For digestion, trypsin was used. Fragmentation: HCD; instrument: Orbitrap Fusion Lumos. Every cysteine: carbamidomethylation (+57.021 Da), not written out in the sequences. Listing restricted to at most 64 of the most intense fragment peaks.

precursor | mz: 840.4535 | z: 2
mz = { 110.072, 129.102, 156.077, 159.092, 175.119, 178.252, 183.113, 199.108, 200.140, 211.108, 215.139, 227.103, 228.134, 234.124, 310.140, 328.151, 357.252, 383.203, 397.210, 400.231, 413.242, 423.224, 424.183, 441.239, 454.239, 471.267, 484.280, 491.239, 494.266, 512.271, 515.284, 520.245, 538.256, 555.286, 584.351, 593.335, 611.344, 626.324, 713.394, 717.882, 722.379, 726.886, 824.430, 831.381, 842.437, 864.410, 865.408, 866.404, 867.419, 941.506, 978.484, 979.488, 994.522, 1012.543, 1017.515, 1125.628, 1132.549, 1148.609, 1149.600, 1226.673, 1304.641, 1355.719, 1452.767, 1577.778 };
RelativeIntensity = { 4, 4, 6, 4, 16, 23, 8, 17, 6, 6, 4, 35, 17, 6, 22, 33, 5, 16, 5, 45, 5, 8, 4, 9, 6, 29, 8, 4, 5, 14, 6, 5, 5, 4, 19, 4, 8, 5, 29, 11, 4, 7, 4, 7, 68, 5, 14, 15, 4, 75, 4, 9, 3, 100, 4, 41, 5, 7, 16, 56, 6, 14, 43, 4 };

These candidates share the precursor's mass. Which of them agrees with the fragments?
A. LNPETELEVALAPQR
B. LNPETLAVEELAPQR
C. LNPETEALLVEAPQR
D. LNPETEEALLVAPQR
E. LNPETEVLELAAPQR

Option: B; peptide: LNPETLAVEELAPQR. Matched ions (b and y): 11 for A, 14 for B, 10 for C, 10 for D and 10 for E.

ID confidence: confident
Fragment ions: 1012.543 y9; 941.506 y8; 842.437 y7; 1226.673 y11; 400.231 y3; 1452.767 y13; 1125.628 y10; 227.103 internal PE; 328.151 internal PET; 471.267 y4; 713.394 y6; 310.140 internal PET-H2O; 584.351 y5; 228.134 b2; 199.108 internal PE-CO; 175.119 y1; 383.203 y3-NH3; 512.271 internal PETLA; 1355.719 y12; 717.882 y13-H2O^2+; 611.344 internal PETLAV; 726.886 y13^2+; 454.239 y4-NH3; 200.140 a2; 211.108 b2-NH3; 413.242 internal LAVE; 538.256 b5-NH3; 824.430 y7-H2O; 215.139 internal TL; 722.379 b7-NH3